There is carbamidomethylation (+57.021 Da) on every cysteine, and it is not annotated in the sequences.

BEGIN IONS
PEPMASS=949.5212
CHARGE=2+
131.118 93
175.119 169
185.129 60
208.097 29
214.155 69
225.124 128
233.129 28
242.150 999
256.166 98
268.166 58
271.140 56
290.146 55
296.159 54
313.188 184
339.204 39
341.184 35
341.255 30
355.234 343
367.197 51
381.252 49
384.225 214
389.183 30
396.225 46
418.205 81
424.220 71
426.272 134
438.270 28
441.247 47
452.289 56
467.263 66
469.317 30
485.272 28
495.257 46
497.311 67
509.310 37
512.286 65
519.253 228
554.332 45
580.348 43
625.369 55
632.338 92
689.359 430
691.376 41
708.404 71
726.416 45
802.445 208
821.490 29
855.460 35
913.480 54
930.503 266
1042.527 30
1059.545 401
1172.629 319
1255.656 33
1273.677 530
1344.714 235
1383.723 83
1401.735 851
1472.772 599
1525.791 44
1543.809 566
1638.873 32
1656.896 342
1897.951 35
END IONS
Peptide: IQIAAGATLEQLGLTQDR
Posterior probability: 99%
Mods: none
Calculated monoisotopic mass: 1897.0269 Da
Share of listed intensity explained: 88%
Backbone bonds with an ion: 16 of 17
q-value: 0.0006
Protein match: Pyruvate carboxylase (SMACR_05967, A0A8S8ZUM7)
Residues: 336-353
Species: Sordaria macrospora
Cleavage: one end was not made by the enzyme
Order taken from the database: I1-Q2
Identified fragments:
y1 175.119
internal IA 185.129
a2 214.155
b2-NH3 225.124
b2 242.150
internal IAA 256.166
internal AAGA 271.140
y2 290.146
internal QIA 313.188
b3 355.234
internal QIAA 384.225
y3 418.205
b4 426.272
a5 469.317
b5 497.311
y4 519.253
b6 554.332
b7 625.369
y5 632.338
y6 689.359
b8-H2O 708.404
b8 726.416
y7 802.445
b9-H2O 821.490
y8-NH3 913.480
y8 930.503
y9-NH3 1042.527
y9 1059.545
y10 1172.629
y11-H2O 1255.656
y11 1273.677
y12 1344.714
y13-H2O 1383.723
y13 1401.735
y14 1472.772
y15-H2O 1525.791
y15 1543.809
y16-H2O 1638.873
y16 1656.896

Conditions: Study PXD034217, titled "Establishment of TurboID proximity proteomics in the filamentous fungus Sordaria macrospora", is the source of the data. Origin (species): Sordaria macrospora. The sample: material: mycelium; medium: Sordaria Westergaard's medium with 50 nM biotin and 40 mg/L arginine; time: 4 days growth; treatment: biotin boost 10 µM, 30 min; extract: biotin affinity purification (Strep-Tactin). Proteolysis was carried out with trypsin. Mass spectrometer: Q Exactive HF. Note that fragments of known charge are reported as if singly charged.